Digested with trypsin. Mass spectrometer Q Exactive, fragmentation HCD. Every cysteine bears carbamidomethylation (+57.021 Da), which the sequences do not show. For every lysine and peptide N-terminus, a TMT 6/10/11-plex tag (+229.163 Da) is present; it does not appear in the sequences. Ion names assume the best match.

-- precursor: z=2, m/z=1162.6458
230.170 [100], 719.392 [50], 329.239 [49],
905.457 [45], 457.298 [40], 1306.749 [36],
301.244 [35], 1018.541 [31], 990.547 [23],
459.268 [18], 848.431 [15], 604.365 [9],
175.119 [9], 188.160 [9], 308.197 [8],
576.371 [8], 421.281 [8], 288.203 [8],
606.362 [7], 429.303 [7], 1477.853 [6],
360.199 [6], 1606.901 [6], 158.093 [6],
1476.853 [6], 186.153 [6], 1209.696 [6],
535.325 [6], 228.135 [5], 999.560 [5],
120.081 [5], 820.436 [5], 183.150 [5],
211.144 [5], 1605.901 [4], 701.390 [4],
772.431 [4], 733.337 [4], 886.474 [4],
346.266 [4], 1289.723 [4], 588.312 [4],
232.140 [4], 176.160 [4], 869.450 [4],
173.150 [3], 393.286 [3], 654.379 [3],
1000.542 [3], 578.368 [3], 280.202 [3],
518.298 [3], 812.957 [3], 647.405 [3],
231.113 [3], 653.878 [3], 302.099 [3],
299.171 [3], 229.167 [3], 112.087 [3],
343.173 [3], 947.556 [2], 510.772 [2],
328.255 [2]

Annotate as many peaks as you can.
112.09 [imm. R-NH3]; 120.08 [imm. F]; 158.09 [y1-NH3]; 175.12 [y1]; 183.15 [internal LP-CO]; 211.14 [internal LP]; 228.14 [internal LN]; 230.17 [cleaved tag]; 232.14 [y2]; 299.17 [internal LNA]; 301.24 [a1]; 302.10 [internal DEG]; 308.20 [internal LPP]; 329.24 [b1]; 343.17 [y3-NH3]; 360.20 [y3]; 421.28 [internal LPPI]; 429.30 [a2]; 457.30 [b2]; 459.27 [y4]; 535.33 [internal PPILN]; 576.37 [a3]; 588.31 [y5]; 604.37 [b3]; 606.36 [internal PPILNA]; 653.88 [y12++]; 654.38 [y12++ M+1]; 701.39 [y6]; 719.39 [b4]; 772.43 [y7]; 820.44 [a5]; 848.43 [b5]; 869.45 [y8-NH3]; 886.47 [y8]; 905.46 [b6]; 990.55 [a7]; 999.56 [y9]; 1018.54 [b7]; 1209.70 [y11]; 1289.72 [y12-NH3]; 1306.75 [y12]; 1476.85 [y14]; 1477.85 [y14 M+1]; 1605.90 [y15]; 1606.90 [y15 M+1]

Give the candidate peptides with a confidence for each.
VQFDEGLPPILNALEVQGR - 0.99

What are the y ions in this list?
y1, y2, y3, y4, y5, y6, y7, y8, y9, y11, y12, y14 and y15.

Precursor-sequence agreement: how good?
The computed m/z is 1162.6442; the error is therefore +1.4 ppm.

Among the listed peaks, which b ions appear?
b1, b2, b3, b4, b5, b6 and b7.